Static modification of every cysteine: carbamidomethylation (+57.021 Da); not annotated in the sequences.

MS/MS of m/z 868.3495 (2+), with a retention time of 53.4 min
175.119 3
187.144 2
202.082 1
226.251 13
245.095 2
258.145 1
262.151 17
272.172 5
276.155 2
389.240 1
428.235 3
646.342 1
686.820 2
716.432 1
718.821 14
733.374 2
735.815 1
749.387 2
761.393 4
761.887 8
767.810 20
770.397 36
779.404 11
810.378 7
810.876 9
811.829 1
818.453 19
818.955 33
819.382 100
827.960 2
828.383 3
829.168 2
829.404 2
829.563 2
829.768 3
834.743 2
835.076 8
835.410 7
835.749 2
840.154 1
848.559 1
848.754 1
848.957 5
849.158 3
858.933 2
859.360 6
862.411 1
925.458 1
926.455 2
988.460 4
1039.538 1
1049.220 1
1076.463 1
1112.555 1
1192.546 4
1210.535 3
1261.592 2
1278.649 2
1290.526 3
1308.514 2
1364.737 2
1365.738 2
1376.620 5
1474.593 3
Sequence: NSPM[+15.9949]GFGS[+79.9663]ESGAELEK, probability 90%
PTMs: oxidation on M4 and phosphorylation on S8
Formula: C68H107N18O31PS
Calculated monoisotopic mass: 1734.6808 Da
Intensity explained: 14%
Cleavages seen: 7 of 15
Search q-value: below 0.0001
Measured neutral mass: 1734.684 Da
Fragment ions: 202.08 b2 | 258.15 y2-18 | 276.16 y2 | 389.24 y3 | 646.34 y6 | 718.82 y14-98(2+) | 733.37 y7 | 735.82 y14-64(2+) | 767.81 y14(2+) | 862.41 y8 | 988.46 y10-98 | 1192.55 y12-98 | 1290.53 y12

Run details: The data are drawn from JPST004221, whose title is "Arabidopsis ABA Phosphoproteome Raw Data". Organism: Arabidopsis thaliana. The sample: strain: Col-0; genotype: wild type; material: root; treatment: abscisic acid (ABA); dose: 50 µM; time: 0 min; extract: phosphopeptide enrichment (HAMMOC). The sample was digested using trypsin. These are HCD spectra acquired on Q Exactive.